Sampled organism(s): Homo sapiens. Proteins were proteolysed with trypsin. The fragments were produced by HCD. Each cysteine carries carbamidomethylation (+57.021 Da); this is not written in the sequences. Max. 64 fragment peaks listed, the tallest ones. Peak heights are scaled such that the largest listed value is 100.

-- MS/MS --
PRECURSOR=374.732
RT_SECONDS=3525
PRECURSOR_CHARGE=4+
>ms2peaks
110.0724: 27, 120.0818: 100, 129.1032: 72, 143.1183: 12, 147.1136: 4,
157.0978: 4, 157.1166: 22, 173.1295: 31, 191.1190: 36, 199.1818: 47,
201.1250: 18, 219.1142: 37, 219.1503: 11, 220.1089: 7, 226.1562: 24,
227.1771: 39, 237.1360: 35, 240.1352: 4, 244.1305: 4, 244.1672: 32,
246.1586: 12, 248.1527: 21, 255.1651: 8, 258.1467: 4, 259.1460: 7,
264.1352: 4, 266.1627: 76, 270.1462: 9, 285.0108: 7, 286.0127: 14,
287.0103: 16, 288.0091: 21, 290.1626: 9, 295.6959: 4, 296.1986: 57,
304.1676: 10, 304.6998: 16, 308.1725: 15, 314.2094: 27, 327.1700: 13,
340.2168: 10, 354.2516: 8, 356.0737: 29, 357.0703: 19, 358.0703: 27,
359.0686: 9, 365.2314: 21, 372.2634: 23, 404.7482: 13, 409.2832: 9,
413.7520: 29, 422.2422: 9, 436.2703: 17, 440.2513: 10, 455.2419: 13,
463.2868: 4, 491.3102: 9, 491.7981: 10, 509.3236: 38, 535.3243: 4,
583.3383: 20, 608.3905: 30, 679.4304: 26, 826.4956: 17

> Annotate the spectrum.
147.11 y1 +K | 244.17 y2 +P | 372.26 y3 +K | 509.32 y4 +H | 255.17 y4++ | 608.39 y5 +V | 304.70 y5++ | 679.43 y6 +A | 340.22 y6++ | 826.50 y7 +F | 413.75 y7++ | 463.29 y8++ +V | 491.80 y9++ +G | 227.18 b2 +LL | 314.21 b3 +S | 129.10 y1-H2O | 226.16 y2-H2O | 354.25 y3-H2O | 491.31 y4-H2O | 583.34 y11-NH3++ | 296.20 b3-H2O | 409.28 b4-H2O | 199.18 a2 | 157.10 int GV | 173.13 int LS-CO | 191.12 int FA-CO | 201.13 int LS | 219.11 int FA | 237.14 int VH | 240.14 int LSG-H2O | 244.13 int SGV | 258.15 int LSG | 266.16 int HK | 304.17 int GVF | 308.17 int AVH | 365.23 int VHK | 436.27 int AVHK | 455.24 int FAVH | 110.07 immonium H | 120.08 immonium F

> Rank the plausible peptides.
LLSLSGVFAVHKPK
Estimated confidence: secure, 99%

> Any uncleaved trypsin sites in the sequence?
Count: 0.

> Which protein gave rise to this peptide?
Pseudouridylate synthase TRUB1 (TRUB1, Q8WWH5), residues 65 to 78.